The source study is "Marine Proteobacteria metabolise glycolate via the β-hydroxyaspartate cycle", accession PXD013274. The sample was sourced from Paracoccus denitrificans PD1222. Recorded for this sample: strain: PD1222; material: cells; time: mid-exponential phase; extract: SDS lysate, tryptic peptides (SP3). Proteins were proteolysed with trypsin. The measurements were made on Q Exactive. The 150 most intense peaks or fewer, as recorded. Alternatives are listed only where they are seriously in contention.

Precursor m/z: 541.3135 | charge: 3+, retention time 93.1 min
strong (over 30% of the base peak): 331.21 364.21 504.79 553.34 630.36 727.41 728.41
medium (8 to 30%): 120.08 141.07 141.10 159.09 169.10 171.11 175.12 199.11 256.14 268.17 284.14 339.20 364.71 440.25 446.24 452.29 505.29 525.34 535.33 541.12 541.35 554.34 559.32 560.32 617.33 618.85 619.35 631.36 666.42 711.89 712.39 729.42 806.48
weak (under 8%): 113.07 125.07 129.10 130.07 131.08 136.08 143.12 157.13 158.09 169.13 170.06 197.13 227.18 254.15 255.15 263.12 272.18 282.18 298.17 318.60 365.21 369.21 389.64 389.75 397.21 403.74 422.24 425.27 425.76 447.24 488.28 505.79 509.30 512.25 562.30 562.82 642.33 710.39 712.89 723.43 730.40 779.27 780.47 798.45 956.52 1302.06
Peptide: TPVAALIGTAPALDGVR (near certain)
Mods: none | Precursor mass error: -0.8 ppm | Intensity explained: 66% | Species: Paracoccus denitrificans | Neutral mass: 1620.919 Da | Order taken from the database: T1-P2, G15-V16
Fragment annotation: y1 (175.12), y3 (331.21), y4 (446.24), y5 (559.32), y6 (630.36), y7 (727.41), y7^2 (364.21), y8 (798.45), y10 (956.52), b2 (199.11), b3 (298.17), b4 (369.21), b5 (440.25), b6 (553.34), b7 (666.42), b8 (723.43), y1-NH3 (158.09), y7-NH3 (710.39), y13-NH3^2 (618.85), b5-H2O (422.24), b6-H2O (535.33), b9-H2O (806.48), a2 (171.11), a6 (525.34), int AP-CO (141.10), int AP (169.10), int PV-CO (169.13), int PV (197.13), int LI (227.18), int PVA (268.17), int PAL (282.18), int PVAA (339.20), int PALD (397.21), int PVAAL (452.29), y7^2 isotope (364.71), y7^2 2nd isotope (365.21), y4 isotope (447.24), b6 isotope (554.34), y5 isotope (560.32), y13-NH3^2 isotope (619.35), y6 isotope (631.36), y7 isotope (728.41), y7 2nd isotope (729.42)